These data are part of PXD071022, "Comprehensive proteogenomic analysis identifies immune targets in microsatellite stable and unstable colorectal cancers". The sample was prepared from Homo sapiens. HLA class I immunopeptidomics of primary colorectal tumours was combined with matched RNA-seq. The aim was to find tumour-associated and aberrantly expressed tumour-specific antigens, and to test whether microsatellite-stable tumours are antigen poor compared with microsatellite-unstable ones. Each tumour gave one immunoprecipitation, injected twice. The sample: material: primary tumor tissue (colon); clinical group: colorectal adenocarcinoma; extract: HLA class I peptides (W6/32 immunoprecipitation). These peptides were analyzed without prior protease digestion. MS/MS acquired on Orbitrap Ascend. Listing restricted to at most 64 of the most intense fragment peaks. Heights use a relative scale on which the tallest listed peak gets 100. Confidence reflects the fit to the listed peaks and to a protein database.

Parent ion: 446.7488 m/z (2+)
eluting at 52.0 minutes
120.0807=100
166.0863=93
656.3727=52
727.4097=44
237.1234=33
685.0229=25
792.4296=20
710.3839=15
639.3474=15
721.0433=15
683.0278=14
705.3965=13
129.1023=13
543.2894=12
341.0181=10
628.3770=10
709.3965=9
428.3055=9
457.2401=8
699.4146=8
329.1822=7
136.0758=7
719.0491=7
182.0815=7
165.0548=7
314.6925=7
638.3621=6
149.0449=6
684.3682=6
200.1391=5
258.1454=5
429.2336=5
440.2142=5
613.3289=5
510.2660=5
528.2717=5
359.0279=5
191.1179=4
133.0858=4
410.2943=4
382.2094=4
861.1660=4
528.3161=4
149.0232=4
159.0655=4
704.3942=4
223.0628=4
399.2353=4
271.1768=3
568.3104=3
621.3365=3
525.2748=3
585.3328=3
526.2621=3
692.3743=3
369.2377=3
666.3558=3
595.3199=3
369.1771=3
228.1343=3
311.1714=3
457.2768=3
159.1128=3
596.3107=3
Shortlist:
* AKAQSGLAF (prob. 0.99)
Elemental formula: C40H65N11O12
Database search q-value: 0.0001
Neutral mass: 891.483 Da
Annotated peaks: 120.0807 F immonium, 166.0863 y1, 656.3727 b7, 727.4097 b8, 237.1234 y2, 710.3839 b8-NH3, 639.3474 b7-NH3, 543.2894 b6, 628.3770 a7, 709.3965 b8-H2O, 699.4146 a8, 329.1822 internal SGLA, 638.3621 b7-H2O, 200.1391 b2, 258.1454 internal SGL, 191.1179 b4-H2O++, 382.2094 b4-NH3, 399.2353 b4, 271.1768 b3, 525.2748 b6-H2O, 526.2621 b6-NH3